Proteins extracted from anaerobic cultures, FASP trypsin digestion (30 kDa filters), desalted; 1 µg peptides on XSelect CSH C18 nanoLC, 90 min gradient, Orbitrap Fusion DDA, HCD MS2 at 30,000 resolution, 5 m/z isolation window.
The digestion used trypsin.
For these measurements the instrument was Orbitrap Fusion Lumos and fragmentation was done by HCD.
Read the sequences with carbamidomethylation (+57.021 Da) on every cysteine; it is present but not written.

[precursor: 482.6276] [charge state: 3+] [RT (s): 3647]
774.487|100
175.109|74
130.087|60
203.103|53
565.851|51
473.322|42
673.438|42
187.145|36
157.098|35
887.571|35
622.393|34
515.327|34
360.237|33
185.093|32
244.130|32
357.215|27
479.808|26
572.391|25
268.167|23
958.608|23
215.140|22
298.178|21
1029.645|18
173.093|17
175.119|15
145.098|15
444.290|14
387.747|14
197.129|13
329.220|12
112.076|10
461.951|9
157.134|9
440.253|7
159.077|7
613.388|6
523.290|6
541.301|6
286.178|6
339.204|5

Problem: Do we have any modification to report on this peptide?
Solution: No, nothing to report.

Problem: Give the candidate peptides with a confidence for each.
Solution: {"TTLTAAITTVLGKR": "99%"}

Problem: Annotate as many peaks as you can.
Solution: 774.487 -> y7 | 175.109 -> a2 | 203.103 -> b2 | 565.851 -> y11++ | 473.322 -> y4 | 673.438 -> y6 | 187.145 -> internal-TL-CO | 887.571 -> y8 | 622.393 -> y12++ | 515.327 -> y10++ | 360.237 -> y3 | 185.093 -> b2-H2O | 244.130 -> internal-TAA | 357.215 -> internal-LTAA | 479.808 -> y9++ | 572.391 -> y5 | 268.167 -> internal-LTA-H2O | 958.608 -> y9 | 215.140 -> internal-TL | 298.178 -> b3-H2O | 1029.645 -> y10 | 173.093 -> internal-TA | 175.119 -> y1 | 145.098 -> internal-TA-CO | 444.290 -> y8++ | 387.747 -> y7++ | 197.129 -> internal-TL-H2O | 613.388 -> y12-H2O++ | 541.301 -> b6-H2O | 286.178 -> internal-LTA